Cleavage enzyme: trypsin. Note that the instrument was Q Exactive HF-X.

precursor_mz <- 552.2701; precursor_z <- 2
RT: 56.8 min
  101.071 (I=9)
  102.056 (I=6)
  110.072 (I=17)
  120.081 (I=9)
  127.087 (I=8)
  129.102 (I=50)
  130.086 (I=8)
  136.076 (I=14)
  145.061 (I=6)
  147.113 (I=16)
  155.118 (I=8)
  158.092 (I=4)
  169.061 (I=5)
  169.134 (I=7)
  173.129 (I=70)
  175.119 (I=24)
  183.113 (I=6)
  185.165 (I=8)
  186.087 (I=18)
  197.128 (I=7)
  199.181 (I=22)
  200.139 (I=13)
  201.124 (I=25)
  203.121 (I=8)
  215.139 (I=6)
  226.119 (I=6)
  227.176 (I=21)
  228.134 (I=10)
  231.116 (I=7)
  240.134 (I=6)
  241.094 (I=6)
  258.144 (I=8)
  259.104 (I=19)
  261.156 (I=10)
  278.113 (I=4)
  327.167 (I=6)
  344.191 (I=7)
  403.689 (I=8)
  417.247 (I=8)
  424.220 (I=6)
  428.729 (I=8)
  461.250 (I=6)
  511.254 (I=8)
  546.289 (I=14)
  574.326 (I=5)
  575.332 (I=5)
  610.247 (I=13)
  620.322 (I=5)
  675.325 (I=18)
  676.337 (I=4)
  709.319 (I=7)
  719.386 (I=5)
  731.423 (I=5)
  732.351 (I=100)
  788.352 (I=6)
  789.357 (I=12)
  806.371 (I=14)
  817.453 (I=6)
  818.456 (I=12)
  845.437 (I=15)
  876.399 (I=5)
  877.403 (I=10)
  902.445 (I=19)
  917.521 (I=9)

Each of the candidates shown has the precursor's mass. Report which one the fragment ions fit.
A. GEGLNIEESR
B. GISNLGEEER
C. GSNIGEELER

Answer: C
Count the b and y ions that match: 1 for A, 3 for B and 8 for C.

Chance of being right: 99%
Assignments: y_1 175.119 | y_3 417.247 | y_4 546.289 | y_5 675.325 | y_6 732.351 | y_7 845.437 | b_2 145.061 | b_3 259.104 | y_1-NH3 158.092 | b_3-H2O 241.094 | E immonium 102.056